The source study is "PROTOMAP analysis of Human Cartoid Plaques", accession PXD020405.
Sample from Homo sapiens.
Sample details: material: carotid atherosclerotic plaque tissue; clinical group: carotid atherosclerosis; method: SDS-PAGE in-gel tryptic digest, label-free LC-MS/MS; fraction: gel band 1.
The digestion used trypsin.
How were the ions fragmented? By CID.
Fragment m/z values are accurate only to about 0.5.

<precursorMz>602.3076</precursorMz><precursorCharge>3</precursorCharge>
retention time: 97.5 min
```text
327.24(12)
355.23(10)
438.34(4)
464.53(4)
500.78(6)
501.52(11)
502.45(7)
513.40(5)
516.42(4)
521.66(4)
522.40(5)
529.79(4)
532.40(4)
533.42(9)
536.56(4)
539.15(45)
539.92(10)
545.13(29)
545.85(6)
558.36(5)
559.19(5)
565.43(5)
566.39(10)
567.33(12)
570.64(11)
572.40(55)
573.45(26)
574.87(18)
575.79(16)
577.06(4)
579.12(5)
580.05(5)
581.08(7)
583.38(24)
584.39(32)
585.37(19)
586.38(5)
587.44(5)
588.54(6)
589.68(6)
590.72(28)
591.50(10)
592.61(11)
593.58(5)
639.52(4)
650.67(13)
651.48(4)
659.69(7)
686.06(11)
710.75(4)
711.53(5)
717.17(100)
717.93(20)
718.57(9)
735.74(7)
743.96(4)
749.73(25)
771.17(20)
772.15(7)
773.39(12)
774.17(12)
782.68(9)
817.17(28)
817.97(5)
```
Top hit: GDSIDQC[Propionamide]ALIQSIKDK, probability 0.35
Measured neutral mass: 1803.901 Da
Peak annotations: b4-H2O at 355.23 | y14^3+ at 545.13 | y5-H2O at 572.40 | y5-H2O M+1 at 573.45 | y12^2+ at 717.17 | y6 at 718.57 | y13^2+ or b7-NH3 at 773.39 | y14^2+ at 817.17